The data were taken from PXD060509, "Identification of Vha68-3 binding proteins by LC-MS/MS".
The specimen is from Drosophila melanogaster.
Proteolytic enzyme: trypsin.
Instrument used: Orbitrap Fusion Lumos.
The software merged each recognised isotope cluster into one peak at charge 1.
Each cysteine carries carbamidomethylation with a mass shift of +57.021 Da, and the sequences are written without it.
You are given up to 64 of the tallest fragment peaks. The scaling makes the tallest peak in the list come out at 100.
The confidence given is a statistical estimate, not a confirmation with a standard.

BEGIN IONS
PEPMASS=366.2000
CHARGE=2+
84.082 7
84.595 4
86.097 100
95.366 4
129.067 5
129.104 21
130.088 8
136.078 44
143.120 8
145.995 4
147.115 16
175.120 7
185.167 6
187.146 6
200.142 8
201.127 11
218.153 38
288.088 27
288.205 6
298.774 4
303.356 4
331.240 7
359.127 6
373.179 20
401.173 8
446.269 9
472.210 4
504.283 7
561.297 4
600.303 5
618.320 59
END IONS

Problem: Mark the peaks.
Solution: 147.12 is y1+ +K; 218.15 is y2+ +A; 331.24 is y3+ +I; 446.27 is y4+ +D; 561.30 is y5+ +D; 618.32 is y6+ +G; 401.17 is b4+; 129.10 is y1-H2O+; 130.09 is y1-NH3+; 200.14 is y2-H2O+; 201.13 is y2-NH3+; 600.30 is y6-H2O+; 143.12 is a2+; 373.18 is a4+; 288.09 is internal-GDD; 84.08 is imm K-NH3; 86.10 is imm L/I

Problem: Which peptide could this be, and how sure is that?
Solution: IGDDIAK - very high

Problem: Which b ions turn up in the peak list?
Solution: b4.

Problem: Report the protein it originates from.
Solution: Large ribosomal subunit protein uL11 (RpL12, Q4V5X9), residues 184 to 190.